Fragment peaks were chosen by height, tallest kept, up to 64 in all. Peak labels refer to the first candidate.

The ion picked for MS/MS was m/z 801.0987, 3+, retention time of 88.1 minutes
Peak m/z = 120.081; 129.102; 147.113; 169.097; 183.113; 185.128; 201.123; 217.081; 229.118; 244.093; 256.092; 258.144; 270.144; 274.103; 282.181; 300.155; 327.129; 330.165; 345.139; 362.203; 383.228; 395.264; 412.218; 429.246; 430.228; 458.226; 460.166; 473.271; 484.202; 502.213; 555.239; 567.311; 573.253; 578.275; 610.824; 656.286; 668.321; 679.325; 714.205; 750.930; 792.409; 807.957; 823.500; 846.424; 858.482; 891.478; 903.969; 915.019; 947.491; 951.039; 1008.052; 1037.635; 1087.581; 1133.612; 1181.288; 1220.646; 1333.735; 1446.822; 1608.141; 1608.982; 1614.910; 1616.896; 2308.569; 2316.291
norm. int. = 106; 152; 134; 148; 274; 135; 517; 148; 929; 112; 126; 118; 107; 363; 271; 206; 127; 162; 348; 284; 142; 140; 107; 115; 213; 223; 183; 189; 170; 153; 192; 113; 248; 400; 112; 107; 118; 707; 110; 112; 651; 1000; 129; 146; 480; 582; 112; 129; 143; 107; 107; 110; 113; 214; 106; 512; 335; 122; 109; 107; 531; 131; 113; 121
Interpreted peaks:
y1: 147.113
y3: 362.203
y5: 578.275
y6: 679.325
y7: 792.409
y8: 891.478
y9: 1133.612
y9^2: 567.311
y10: 1220.646
y10^2: 610.824
y11: 1333.735
y12: 1446.822
y14: 1614.910
y14^2: 807.957
y15^2: 858.482
y16^2: 915.019
y18^2: 1008.052
b2: 229.118
b3: 330.165
b5: 502.213
b6: 573.253
y1-H2O: 129.102
y2-NH3: 258.144
b5-H2O: 484.202
b6-H2O: 555.239
b7-H2O: 668.321
a2: 201.123
int PA: 169.097
int AI: 185.128
int DT: 217.081
int GDA: 244.093
int DTG-H2O: 256.092
int TPA: 270.144
int DTG: 274.103
int PAL: 282.181
int DAI: 300.155
int ESQ-H2O: 327.129
int ESQ: 345.139
int AITP: 383.228
int PALL: 395.264
int SK[GG]V: 429.246
Candidates, best first:
  LDTGDAITPALLSK[GG]VLTSESQK: 99%
Mods: a diglycine remnant of ubiquitin on K14 | Precursor error: -0.2 ppm | Share of listed intensity explained: 79% | Bonds covered: 17 of 21 | Measured neutral mass: 2400.274 Da | Residues whose order the peaks leave open: L1-D2, P9-A10, S18-E19, S20-Q21

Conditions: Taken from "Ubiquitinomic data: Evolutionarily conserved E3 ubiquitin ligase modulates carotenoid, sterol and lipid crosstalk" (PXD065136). The material is from Phaffia rhodozyma. Recorded for this sample: strain: CBS 6938; genotype: wild type; material: cells; time: 12 h culture; extract: K-ε-GG ubiquitin remnant peptide enrichment. Peptides were generated by digestion with trypsin. These are HCD spectra acquired on Q Exactive HF-X.